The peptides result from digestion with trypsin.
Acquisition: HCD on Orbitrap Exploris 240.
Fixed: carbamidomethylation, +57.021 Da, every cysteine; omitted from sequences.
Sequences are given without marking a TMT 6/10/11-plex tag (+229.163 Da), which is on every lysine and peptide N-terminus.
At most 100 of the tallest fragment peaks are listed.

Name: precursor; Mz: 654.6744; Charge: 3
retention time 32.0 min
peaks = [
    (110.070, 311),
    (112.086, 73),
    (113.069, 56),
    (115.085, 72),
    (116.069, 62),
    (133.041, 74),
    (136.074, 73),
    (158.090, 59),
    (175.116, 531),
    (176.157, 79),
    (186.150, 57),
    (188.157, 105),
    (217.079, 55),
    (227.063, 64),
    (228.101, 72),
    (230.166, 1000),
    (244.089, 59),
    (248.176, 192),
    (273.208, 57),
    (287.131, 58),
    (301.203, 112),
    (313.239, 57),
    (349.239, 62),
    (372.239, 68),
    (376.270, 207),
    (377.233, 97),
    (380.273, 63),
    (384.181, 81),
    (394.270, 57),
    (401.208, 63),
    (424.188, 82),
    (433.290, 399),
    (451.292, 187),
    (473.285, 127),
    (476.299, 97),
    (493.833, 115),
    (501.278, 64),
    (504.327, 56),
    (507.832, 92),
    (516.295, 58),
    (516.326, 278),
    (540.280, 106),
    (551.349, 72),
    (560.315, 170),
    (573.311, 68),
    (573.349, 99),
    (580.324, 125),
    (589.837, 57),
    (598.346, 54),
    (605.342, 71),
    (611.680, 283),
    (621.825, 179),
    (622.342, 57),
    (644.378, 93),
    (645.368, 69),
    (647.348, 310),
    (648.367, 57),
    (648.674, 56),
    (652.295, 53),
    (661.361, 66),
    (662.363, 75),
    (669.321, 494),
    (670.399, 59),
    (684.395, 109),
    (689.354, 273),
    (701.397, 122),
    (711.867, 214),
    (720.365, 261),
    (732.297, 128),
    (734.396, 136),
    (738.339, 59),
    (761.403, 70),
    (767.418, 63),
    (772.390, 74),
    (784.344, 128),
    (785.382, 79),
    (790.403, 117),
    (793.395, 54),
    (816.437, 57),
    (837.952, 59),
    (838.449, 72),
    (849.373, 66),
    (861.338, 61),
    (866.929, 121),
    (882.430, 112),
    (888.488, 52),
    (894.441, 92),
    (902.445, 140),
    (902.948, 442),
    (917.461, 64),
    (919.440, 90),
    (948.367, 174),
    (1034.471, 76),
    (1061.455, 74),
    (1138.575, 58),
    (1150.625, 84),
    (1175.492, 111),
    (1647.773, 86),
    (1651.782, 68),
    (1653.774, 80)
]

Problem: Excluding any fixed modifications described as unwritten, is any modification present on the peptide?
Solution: Yes - deamidation on N7.

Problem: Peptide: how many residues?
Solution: 12 residues in total.

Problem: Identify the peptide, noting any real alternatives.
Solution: FVEDTKN(deam)EVHER
Certainty: 0.99
Not ruled out: nothing close

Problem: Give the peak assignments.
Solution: imm H (110.070); imm R-NH3 (112.086); y1-NH3 (158.090); y1 (175.116); whole tag (230.166); y2-NH3 (287.131); a1 (349.239); b1 (377.233); y3-NH3 (424.188); b2 (476.299); y4 (540.280); b6++ (589.837); b3 (605.342); y8++ (621.825); b7++ (647.348); precursor-H2O+++ (648.674); y5-NH3 (652.295); y5 (669.321); internal DTKN(deam) (689.354); internal KN(deam)EV (701.397); b8++ (711.867); b4 (720.365); b9++ (761.403); y6 (784.344); y11++ (793.395)

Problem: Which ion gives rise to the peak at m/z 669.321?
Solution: The peak at m/z 669.321 comes from y5, that is, the last 5 residues (EVHER), charge 1+.

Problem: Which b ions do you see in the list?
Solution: b1, b2, b3, b4, b6, b7, b8 and b9.